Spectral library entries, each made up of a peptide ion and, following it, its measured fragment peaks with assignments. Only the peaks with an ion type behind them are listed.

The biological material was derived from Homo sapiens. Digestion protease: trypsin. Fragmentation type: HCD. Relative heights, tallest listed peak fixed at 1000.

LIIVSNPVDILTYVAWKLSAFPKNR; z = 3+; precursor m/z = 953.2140
136.075,20 = Imm-Y
159.090,53 = Imm-W
169.132,19 = internal-PV-28
175.118,51 = y1
185.164,188 = internal-IV-28
187.106,19 = internal-VS
197.127,29 = internal-PV
199.179,552 = a2
201.122,18 = internal-LS
213.159,162 = internal-IV
227.174,893 = b2
282.180,54 = internal-IVS-18
300.190,45 = internal-IVS
312.154,134 = internal-PVD
326.241,69 = internal-IIV
340.257,449 = b3
411.331,59 = a4
414.231,46 = internal-IVSN
425.236,75 = internal-PVDI
439.325,95 = b4
514.308,214 = y4
526.355,24 = b5
538.323,27 = internal-PVDIL
661.375,117 = y5
732.412,78 = y6
790.434,46 = y13(2+)
802.417,19 = y7-17
819.442,162 = y7
840.962,78 = y14(2+)
897.502,113 = y15(2+)
932.528,205 = y8
1011.556,120 = y17(2+)
1060.622,135 = y9
1061.091,52 = y18(2+)
1109.618,1000 = y19(2+)
1166.642,221 = y20(2+)
1201.637,61 = y21-17(2+)
1210.158,571 = y21(2+)
1246.699,150 = y10
1259.697,331 = y22(2+)
1316.244,194 = y23(2+)
1416.813,87 = y12
1417.812,87 = y12 isotope
1680.919,113 = y14
Certainty: confident, 99%

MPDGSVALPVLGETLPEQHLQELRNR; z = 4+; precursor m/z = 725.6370
169.135,205 = internal-PV-28
171.114,38 = internal-VA
175.120,44 = y1
187.073,36 = internal-GE
197.130,171 = internal-PV
213.089,43 = internal-PD
227.104,33 = internal-PE
244.131,32 = internal-GSV
270.110,100 = internal-PDG
288.121,65 = internal-GET
300.158,41 = internal-LGE
310.214,75 = internal-LPV
357.141,22 = internal-PDGS
367.238,27 = internal-PVLG
401.207,29 = internal-LGET
456.209,29 = internal-PDGSV
473.922,88 = y11(3+)
496.281,55 = internal-PVLGE
527.250,58 = internal-PDGSVA
545.305,21 = y13(3+)
587.256,39 = b6
597.332,95 = y9(2+)
658.291,156 = b7
661.856,24 = y10(2+)
701.868,61 = y11-17(2+)
710.382,799 = y11(2+)
743.381,47 = a8
753.365,113 = b8-18
766.924,157 = y12(2+)
771.376,429 = b8
817.447,312 = y13(2+)
872.969,32 = y14-18(2+)
881.971,174 = y14(2+)
901.473,76 = y15-18(2+)
901.972,113 = y15-17(2+)
910.481,1000 = y15(2+)
949.488,37 = b10-18
958.016,28 = y16-18(2+)
958.517,69 = y16-17(2+)
967.023,509 = y16(2+)
1016.561,91 = y17(2+)
1065.083,121 = y18(2+)
1080.583,29 = b11
Certainty: confident, 98%

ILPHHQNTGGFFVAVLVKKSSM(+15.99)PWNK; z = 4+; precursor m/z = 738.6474
120.081,158 = Imm-F
129.102,141 = y1-18
147.112,93 = y1
199.180,753 = a2
227.175,254 = b2
261.154,65 = y2
372.176,77 = internal-PHH
544.286,181 = y4
561.287,78 = y9(2+)
601.805,78 = b11(2+)
610.824,63 = y10(2+)
682.101,123 = y24(4+)
682.356,324 = y24(4+) isotope
682.606,135 = y24(4+) 2nd isotope
752.420,192 = y13(2+)
760.387,61 = b14(2+)
801.954,146 = y14(2+)
803.430,33 = b22(3+)
831.099,122 = y22(3+)
865.391,116 = y7
875.487,148 = y15(2+)
876.783,35 = y23(3+)
909.138,542 = y24(3+)
909.470,1000 = y24(3+) isotope
929.480,35 = y8-64
976.442,79 = y8-17
1006.039,119 = y18(2+)
1056.562,58 = y19(2+)
1121.570,167 = y9
1246.135,73 = y22(2+)
1333.713,33 = y11
Certainty: confident, 99%